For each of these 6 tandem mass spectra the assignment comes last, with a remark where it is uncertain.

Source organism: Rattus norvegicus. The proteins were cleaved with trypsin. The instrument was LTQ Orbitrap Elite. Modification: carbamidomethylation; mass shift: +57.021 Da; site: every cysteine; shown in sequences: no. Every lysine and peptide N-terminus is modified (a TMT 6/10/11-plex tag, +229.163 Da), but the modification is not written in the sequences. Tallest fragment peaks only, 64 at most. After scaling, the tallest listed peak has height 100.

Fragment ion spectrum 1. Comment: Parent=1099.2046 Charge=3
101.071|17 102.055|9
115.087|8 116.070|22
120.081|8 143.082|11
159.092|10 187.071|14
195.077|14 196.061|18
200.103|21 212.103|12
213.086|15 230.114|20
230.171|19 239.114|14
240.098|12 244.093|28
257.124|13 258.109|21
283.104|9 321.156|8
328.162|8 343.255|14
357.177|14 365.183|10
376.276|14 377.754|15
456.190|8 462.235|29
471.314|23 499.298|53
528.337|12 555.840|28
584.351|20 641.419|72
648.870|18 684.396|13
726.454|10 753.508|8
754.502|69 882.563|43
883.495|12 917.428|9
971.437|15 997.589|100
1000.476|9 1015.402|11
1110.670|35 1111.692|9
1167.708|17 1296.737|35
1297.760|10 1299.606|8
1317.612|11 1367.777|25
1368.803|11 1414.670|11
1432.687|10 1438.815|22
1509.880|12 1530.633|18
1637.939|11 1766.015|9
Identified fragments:
- b7, 997.589
- b4, 641.419
- b5, 754.502
- b6, 882.563
- b8, 1110.670
- b10, 1296.737
- int. QD, 244.093
- b11, 1367.777
- b2, 471.314
- b12, 1438.815
- y1, 116.070
- int. AQ, 200.103
- int. GEA, 258.109
- y2, 230.114
- whole tag, 230.171
- y14, 1530.633
- Imm-Q, 101.071
- b9, 1167.708
- y2-NH3, 213.086
- int. GE, 187.071
- int. LQD, 357.177
- b1, 343.255
- int. QQ, 257.124
- b3, 528.337
- y2-H2O, 212.103
- int. GEA-H2O, 240.098
- int. AA, 143.082
- Imm-W, 159.092
- Imm-E, 102.055
- int. AQQ, 328.162
- int. AA-CO, 115.087
- int. PGWD, 456.190
First choice: LQGLLQDLGEAAAQQPPPTS(+79.97)PGWDTGQNP (0.85); alternatively LQGLLQDLGEAAAQQPPPT(+79.97)SPGWDTGQNP (0.10)
Positional isomers that this scan does not fully resolve.

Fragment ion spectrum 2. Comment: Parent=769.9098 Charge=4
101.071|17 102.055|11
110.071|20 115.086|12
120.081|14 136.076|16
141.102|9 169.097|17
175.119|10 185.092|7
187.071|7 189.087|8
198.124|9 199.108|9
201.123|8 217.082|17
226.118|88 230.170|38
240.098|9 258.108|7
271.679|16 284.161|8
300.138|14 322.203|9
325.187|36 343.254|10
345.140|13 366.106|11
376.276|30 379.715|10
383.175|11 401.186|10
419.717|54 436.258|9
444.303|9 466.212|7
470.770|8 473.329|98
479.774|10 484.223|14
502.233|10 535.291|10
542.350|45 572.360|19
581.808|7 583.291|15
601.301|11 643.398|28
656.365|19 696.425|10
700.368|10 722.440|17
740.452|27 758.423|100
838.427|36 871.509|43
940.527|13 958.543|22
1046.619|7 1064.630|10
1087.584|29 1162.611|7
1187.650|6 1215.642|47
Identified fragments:
- b5, 758.423
- y2, 473.329
- int. QP, 226.118
- y5^2, 419.717
- b9, 1215.642
- y3-H3PO4, 542.350
- b6, 871.509
- whole tag, 230.170
- y5, 838.427
- int. VPQ, 325.187
- y1, 376.276
- b8, 1087.584
- b4, 643.398
- y5-H3PO4, 740.452
- b7, 958.543
- b3, 572.360
- Imm-Q, 101.071
- int. PA, 169.097
- int. SE, 217.082
- y3-H3PO4^2, 271.679
- int. PAM, 300.138
- int. SEQ, 345.140
- b7-H2O, 940.527
- Imm-E, 102.055
- int. PAMTTV, 601.301
- int. PTS(+79.97), 366.106
- y8-H3PO4, 1064.630
- b1, 343.254
- int. PAMTT, 502.233
- int. PAMT, 401.186
- int. PA-CO, 141.102
- int. EQ-H2O, 240.098
- int. PT, 199.108
- int. QP-CO, 198.124
- y4-H3PO4^2, 322.203
- b2, 444.303
- int. IS, 201.123
- int. SE-CO, 189.087
- y8, 1162.611
- y8^2, 581.808
- int. AD, 187.071
- int. EQ, 258.108
- a9, 1187.650
First choice: LTQADISEQPAMTTVVPQVPTS(+79.97)PK (0.99)

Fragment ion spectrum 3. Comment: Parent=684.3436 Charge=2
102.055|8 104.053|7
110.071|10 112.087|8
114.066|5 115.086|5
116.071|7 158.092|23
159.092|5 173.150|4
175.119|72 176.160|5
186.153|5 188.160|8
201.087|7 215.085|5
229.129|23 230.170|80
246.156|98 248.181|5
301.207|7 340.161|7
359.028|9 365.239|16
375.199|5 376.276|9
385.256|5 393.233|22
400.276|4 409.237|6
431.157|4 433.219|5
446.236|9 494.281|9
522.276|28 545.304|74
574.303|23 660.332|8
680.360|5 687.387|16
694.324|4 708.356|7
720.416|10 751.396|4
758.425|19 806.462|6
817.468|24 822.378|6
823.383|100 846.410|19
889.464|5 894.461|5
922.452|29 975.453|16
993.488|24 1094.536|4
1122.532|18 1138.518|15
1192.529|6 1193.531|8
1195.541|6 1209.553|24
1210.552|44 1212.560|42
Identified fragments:
- b4, 823.383
- y2, 246.156
- whole tag, 230.170
- y5, 545.304
- y1, 175.119
- b5, 922.452
- b2, 522.276
- b6, 993.488
- y2-NH3, 229.129
- y1-NH3, 158.092
- b1, 393.233
- y7, 846.410
- b7, 1122.532
- y8, 975.453
- a1, 365.239
- y4, 446.236
- a2, 494.281
- y6, 660.332
- Imm-R-NH3, 112.087
- Imm-E, 102.055
- b3, 708.356
- int. AE, 201.087
- Imm-W, 159.092
- a3, 680.360
- a5, 894.461
- y3, 375.199
- int. EWD, 431.157
- a7, 1094.536
First choice: YEWDVAEAR (0.99)

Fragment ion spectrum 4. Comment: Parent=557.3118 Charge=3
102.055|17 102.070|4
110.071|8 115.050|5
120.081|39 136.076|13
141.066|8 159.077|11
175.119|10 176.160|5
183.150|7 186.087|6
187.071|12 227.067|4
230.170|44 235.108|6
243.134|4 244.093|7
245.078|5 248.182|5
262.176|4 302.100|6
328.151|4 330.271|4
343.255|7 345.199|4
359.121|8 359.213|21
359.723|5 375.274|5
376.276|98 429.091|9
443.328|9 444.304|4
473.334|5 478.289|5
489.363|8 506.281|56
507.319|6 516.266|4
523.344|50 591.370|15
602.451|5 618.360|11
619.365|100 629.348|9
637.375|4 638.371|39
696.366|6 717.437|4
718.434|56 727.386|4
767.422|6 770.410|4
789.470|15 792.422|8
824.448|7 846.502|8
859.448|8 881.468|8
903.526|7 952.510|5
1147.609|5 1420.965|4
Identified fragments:
- b3, 619.365
- y1, 376.276
- b4, 718.434
- b2, 506.281
- y2, 523.344
- whole tag, 230.170
- Imm-F, 120.081
- y3, 638.371
- b1, 359.213
- Imm-E, 102.055
- a3, 591.370
- b5, 789.470
- int. GE, 187.071
- int. GE-CO, 159.077
- b6, 846.502
- int. GGED, 359.121
- int. GGE, 244.093
- int. AGG, 186.087
- int. GED, 302.100
- y4, 767.422
- a2, 478.289
- int. GG, 115.050
- y9-NH3, 1147.609
- int. ED, 245.078
- int. ED-H2O, 227.067
- y2^2, 262.176
First choice: EFLVAGGEDFK (0.99)

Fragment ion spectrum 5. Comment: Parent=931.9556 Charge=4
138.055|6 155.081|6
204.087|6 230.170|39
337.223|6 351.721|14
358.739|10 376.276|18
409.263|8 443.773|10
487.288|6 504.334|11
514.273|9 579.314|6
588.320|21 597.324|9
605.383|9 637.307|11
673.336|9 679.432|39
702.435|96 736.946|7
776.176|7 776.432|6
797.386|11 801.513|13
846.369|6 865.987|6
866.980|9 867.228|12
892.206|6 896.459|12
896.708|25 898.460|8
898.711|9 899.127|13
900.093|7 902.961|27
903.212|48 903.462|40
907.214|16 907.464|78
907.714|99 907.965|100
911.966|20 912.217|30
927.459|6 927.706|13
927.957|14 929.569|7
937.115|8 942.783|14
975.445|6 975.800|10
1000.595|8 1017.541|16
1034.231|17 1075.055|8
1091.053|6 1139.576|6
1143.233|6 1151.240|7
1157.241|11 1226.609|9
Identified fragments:
- prec-H3PO4^4 13C2, 907.965
- prec-H3PO4^4 13C, 907.714
- y4, 702.435
- prec-H3PO4^4, 907.464
- whole tag, 230.170
- y8^2, 679.432
- b7-H3PO4^2, 588.320
- y1, 376.276
- y14^2, 1017.541
- y4^2, 351.721
- prec-NH3^4 13C, 927.957
- prec-NH3^4, 927.706
- b7^2, 637.307
- b11-H3PO4^2, 797.386
- y2, 504.334
- b2^2, 358.739
- b4-H3PO4^2, 443.773
- y3, 605.383
- y18^2, 1226.609
- y15^2, 1075.055
- b3^2, 409.263
- y7, 1000.595
- y9^2, 736.946
- y6, 929.569
- b11^2, 846.369
- prec-H2O^4, 927.459
- y16^2, 1139.576
- b5-H3PO4^2, 487.288
- b20^3, 975.445
- y11^2, 865.987
First choice: KETS(+79.97)SSDSSEDSSEEEDKAQVPTQK (0.80); alternatively KETSS(+79.97)SDSSEDSSEEEDKAQVPTQK (0.10); alternatively KET(+79.97)SSSDSSEDSSEEEDKAQVPTQK (0.05)
Positional isomers that this scan does not fully resolve.

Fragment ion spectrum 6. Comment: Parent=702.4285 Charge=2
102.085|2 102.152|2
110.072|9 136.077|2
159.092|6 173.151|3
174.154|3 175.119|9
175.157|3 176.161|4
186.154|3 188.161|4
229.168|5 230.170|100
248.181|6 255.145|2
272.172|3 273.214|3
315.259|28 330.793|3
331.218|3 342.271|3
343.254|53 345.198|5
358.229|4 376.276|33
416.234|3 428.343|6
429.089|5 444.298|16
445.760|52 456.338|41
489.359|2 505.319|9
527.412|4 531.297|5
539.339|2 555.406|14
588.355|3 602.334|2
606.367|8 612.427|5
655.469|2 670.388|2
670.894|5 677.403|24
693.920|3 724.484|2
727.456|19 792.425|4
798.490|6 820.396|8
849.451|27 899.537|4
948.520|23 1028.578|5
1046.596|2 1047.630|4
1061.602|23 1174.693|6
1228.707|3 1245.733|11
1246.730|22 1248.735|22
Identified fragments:
- whole tag, 230.170
- b1, 343.254
- b2, 456.338
- y1, 376.276
- a1, 315.259
- y6, 849.451
- y4, 677.403
- y8, 1061.602
- y7, 948.520
- b5, 727.456
- b3, 555.406
- y2, 505.319
- y3, 606.367
- a2, 428.343
- b6, 798.490
- b8, 1028.578
- b4, 612.427
- a3, 527.412
- y5, 792.425
- b7, 899.537
- prec-NH3^2, 693.920
- y3-H2O, 588.355
First choice: IIVGDATEK (0.99)